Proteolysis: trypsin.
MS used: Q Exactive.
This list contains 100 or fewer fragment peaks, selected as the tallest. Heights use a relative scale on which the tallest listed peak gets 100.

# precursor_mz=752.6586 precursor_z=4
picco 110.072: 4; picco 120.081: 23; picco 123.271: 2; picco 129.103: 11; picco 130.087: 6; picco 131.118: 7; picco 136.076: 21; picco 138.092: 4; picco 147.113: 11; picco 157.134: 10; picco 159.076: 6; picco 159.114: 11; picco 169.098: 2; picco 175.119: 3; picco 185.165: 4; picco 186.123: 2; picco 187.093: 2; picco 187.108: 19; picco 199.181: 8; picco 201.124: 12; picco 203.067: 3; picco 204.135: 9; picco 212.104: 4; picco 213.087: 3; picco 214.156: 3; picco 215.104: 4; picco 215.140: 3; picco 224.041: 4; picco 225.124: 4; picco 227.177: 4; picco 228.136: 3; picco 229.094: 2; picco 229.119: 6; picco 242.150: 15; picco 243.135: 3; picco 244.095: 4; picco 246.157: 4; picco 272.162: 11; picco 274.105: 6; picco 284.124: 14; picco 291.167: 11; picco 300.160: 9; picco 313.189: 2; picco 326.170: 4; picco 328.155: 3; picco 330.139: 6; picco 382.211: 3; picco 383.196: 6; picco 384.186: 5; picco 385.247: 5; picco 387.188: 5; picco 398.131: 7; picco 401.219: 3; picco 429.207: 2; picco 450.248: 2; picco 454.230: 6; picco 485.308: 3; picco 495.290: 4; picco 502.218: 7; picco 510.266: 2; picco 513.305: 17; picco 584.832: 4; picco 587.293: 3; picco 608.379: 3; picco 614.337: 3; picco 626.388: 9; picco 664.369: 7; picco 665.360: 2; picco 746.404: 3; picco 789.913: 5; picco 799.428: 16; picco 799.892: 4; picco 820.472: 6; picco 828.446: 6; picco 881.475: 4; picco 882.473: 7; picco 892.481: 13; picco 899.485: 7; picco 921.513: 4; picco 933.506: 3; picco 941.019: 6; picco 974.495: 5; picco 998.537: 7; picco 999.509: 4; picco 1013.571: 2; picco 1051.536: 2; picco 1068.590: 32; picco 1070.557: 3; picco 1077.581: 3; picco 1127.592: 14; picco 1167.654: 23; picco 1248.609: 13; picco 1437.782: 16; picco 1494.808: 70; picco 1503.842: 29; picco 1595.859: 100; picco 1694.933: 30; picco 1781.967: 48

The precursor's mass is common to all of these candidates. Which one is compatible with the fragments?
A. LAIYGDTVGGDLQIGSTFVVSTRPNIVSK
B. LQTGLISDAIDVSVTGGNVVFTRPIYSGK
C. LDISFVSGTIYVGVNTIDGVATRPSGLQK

Pick B, LQTGLISDAIDVSVTGGNVVFTRPIYSGK. Matched b and y ions: 1 for A, 22 for B and 4 for C.

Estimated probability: 99%
Assigned peaks: 1595.86 -> y15, 1494.81 -> y14, 1781.97 -> y17, 1068.59 -> y9, 1694.93 -> y16, 120.08 -> Imm-F, 1167.65 -> y10, 136.08 -> Imm-Y, 187.11 -> y2-NH3, 513.31 -> b5, 1437.78 -> y13, 242.15 -> b2, 1127.59 -> b11, 201.12 -> IS internal, 147.11 -> y1, 129.10 -> y1-H2O, 291.17 -> y3, 272.16 -> TGL internal, 204.14 -> y2, 626.39 -> b6, 199.18 -> LI-CO internal, 664.37 -> y6, 998.54 -> y19++, 899.49 -> b9, 130.09 -> y1-NH3, 454.23 -> y4, 941.02 -> y18++, 820.47 -> y7, 383.20 -> b4-NH3, 828.45 -> b8, 159.08 -> TG internal, 229.12 -> ID internal, 274.11 -> SDA internal, 330.14 -> TGGN internal, 385.25 -> TGLI internal, 789.91 -> y15-NH3++, 387.19 -> ISDA internal, 225.12 -> b2-NH3, 215.10 -> DV internal, 495.29 -> b5-H2O, 881.48 -> b9-H2O, 227.18 -> LI internal, 326.17 -> b3-NH3, 921.51 -> y8, 214.16 -> a2, 485.31 -> a5, 608.38 -> b6-H2O, 382.21 -> b4-H2O, 203.07 -> SD internal, 229.09 -> GGN internal, 313.19 -> NVV internal, 186.12 -> y2-H2O